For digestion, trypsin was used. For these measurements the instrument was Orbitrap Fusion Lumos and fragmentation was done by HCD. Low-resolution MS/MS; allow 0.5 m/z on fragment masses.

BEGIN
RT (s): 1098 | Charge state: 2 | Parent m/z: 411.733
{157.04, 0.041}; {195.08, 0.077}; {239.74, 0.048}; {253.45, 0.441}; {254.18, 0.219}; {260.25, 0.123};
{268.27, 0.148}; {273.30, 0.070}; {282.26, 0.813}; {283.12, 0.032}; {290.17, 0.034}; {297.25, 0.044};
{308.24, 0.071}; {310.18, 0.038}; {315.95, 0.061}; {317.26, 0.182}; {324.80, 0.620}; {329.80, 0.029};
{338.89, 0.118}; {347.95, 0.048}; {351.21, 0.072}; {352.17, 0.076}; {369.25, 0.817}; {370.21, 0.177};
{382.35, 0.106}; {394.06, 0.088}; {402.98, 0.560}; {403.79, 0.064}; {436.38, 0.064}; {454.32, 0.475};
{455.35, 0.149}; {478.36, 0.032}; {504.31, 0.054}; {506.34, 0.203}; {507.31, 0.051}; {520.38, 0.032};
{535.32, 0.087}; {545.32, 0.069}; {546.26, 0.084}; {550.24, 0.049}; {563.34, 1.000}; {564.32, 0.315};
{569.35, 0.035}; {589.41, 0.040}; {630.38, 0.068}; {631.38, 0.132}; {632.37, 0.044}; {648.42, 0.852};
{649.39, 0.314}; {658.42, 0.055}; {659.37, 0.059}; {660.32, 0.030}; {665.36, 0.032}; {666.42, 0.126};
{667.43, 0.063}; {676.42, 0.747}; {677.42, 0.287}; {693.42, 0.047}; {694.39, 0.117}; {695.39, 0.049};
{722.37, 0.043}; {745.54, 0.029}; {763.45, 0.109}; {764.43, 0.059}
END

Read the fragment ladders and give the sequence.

Precursor at m/z 411.733 and 2+, hence neutral mass 821.451 Da.

y ions, from the C-terminus, starting at water plus a proton (19.018):
y2 260.25: +241.23 = a gap, perhaps K/Q + L/I
y3 317.26: +57.01 = G
y4 454.32: +137.06 = H
y5 569.35: +115.03 = D
y6 666.42: +97.07 = P
From the last y ion up to MH+: 156.04 = R

b series read N-terminus first; origin at a proton (1.007):
b2 254.18: +253.17 = a gap, perhaps P + R
b3 369.25: +115.07 = D
b4 506.34: +137.09 = H
b5 563.34: +57.00 = G
b6 676.42: +113.08 = L/I
Beyond the last b ion, up to the whole peptide (MH+, less water): 128.03 = K/Q

The peptide matched here is RPDHGIK; its mass is calculated as 821.451 Da. The ladders do not distinguish L from I or K from Q.

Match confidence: 99%
Annotated peaks: 254.18 b2+, 260.25 y2+, 282.26 b5++, 317.26 y3+, 338.89 b6++, 351.21 b3-H2O+, 352.17 b3-NH3+, 369.25 b3+, 370.21 b3+ M+1, 402.98 prec-H2O++, 454.32 y4+, 455.35 y4+ M+1, 506.34 b4+, 507.31 b4+ M+1, 535.32 a5+, 545.32 b5-H2O+, 546.26 b5-NH3+, 563.34 b5+, 564.32 b5+ M+1, 569.35 y5+, 658.42 b6-H2O+, 659.37 b6-NH3+, 660.32 b6-NH3+ M+1, 666.42 y6+, 667.43 y6+ M+1, 676.42 b6+, 677.42 b6+ M+1